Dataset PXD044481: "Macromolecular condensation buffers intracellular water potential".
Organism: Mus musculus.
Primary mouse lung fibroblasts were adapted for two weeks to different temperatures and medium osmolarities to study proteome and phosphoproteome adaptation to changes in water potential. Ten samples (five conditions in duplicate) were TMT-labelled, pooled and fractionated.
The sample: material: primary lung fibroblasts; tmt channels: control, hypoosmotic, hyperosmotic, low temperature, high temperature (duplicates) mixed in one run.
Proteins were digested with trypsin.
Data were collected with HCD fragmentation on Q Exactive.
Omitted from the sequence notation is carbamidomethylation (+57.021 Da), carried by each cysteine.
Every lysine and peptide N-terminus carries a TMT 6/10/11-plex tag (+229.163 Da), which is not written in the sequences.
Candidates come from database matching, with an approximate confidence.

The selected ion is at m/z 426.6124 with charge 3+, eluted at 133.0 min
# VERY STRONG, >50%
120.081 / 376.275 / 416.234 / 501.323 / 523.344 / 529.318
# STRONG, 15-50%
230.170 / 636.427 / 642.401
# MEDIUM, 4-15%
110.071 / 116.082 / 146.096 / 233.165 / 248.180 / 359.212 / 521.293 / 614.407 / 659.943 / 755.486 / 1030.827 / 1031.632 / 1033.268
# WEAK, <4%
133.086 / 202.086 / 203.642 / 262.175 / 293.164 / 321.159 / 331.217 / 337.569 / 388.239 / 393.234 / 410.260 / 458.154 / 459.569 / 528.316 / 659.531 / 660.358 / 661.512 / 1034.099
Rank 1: EGIILFK
Confidence: 99%
Chemical formula: C56[13C]8H106N10[15N]2O14
Explained intensity: 84%
Protein: Lupus La protein homolog (Ssb, P32067)
Location: 269-275
Taxon: Mus musculus
Measured neutral mass: 1276.815 Da
Peak annotations: immonium F 120.08; intact tag 230.17; y2^2 262.18; a1 331.22; b1 359.21; y1 376.28; a2 388.24; b2 416.23; a3 501.32; y2 523.34; b3 529.32; a4 614.41; y3 636.43; b4 642.40; b5 755.49